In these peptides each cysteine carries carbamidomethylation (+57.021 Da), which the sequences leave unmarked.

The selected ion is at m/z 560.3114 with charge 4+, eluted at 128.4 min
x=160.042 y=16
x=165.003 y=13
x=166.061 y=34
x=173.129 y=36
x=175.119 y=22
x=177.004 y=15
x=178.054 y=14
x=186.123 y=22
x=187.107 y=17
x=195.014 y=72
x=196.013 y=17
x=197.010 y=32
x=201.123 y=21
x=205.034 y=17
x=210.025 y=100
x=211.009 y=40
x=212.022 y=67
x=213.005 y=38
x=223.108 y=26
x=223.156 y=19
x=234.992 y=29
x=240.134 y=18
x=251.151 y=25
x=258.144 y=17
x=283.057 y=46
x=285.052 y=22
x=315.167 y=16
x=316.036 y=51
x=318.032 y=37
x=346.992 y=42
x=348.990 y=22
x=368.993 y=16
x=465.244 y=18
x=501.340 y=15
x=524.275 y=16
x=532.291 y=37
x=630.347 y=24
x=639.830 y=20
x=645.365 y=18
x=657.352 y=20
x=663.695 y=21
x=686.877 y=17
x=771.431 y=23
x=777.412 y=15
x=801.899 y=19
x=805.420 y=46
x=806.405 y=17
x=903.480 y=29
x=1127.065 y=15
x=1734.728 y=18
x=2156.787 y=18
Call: IHDVLCKLVEKGETDLIQK - 0.90
Chemical formula: C98H168N26O31S
Theoretical neutral mass: 2237.2090 Da
Explained intensity: 11%
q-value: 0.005
Measured neutral mass: 2237.216 Da
Stretches of unproven order: I1-H2, D3-V4, L5-L8, V9-K11, G12-D15, L16-K19
Fragment annotation: 223.156 is a2 | 251.151 is b2 | 258.144 is y2-NH3 | 465.244 is b4 | 501.340 is y4 | 630.347 is y11++ | 903.480 is y8

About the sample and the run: The study's record names Homo sapiens and Mus musculus. Digestion was done with trypsin. Acquired on Q Exactive.